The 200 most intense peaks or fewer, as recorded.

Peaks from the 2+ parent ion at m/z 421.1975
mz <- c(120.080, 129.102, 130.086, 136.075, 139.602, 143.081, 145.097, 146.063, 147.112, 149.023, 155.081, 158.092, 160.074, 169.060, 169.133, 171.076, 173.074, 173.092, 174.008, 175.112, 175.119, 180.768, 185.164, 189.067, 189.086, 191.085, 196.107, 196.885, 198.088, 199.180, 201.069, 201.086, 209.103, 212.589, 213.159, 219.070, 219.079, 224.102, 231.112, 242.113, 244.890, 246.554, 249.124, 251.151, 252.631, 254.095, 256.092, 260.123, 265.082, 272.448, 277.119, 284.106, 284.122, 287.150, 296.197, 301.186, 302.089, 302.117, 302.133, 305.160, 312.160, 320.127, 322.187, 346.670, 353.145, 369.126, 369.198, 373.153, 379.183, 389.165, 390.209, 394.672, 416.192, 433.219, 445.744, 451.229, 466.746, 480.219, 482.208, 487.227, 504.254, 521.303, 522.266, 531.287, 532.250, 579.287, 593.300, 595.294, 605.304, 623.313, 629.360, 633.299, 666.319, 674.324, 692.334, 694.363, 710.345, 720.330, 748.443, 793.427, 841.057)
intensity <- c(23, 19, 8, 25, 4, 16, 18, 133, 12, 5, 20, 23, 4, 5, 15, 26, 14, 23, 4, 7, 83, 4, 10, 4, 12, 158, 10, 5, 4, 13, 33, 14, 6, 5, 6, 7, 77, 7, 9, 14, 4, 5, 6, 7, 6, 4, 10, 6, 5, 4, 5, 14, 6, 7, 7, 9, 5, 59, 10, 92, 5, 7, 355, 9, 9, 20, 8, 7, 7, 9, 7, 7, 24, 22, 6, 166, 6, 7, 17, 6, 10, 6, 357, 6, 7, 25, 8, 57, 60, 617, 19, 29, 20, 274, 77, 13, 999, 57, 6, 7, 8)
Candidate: MSTAEFR
Reliability: near certain, 99%
Elemental formula: C35H56N10O12S
Theoretical neutral mass: 840.3800 Da
Matched intensity: 76%
Bonds covered: 6 of 6
Stretches of unproven order: none
Peak identities:
mz,ion
120.080,F immonium
145.097,TA-CO internal
155.081,TA-H2O internal
158.092,y1-NH3
171.076,ST-H2O internal
173.092,TA internal
175.119,y1
189.086,ST internal
191.085,a2
201.069,b2-H2O
201.086,AE internal
219.079,b2
242.113,STA-H2O internal
249.124,EF-CO internal
252.631,y4-H2O(2+)
260.123,STA internal
277.119,EF internal
284.122,TAE-H2O internal
302.117,b3-H2O
302.133,TAE internal
305.160,y2-NH3
312.160,y5(2+)
320.127,b3
322.187,y2
346.670,y6-H2O(2+)
373.153,b4-H2O
389.165,STAE internal
433.219,y3-H2O
451.229,y3
504.254,y4-H2O
522.266,y4
605.304,y5-H2O
623.313,y5
692.334,y6-H2O
710.345,y6

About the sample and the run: Organism(s): Staphylococcus aureus. Sample details: extract: insoluble protein fraction, trypsin digest. The digesting enzyme was trypsin. These spectra were measured on Q Exactive.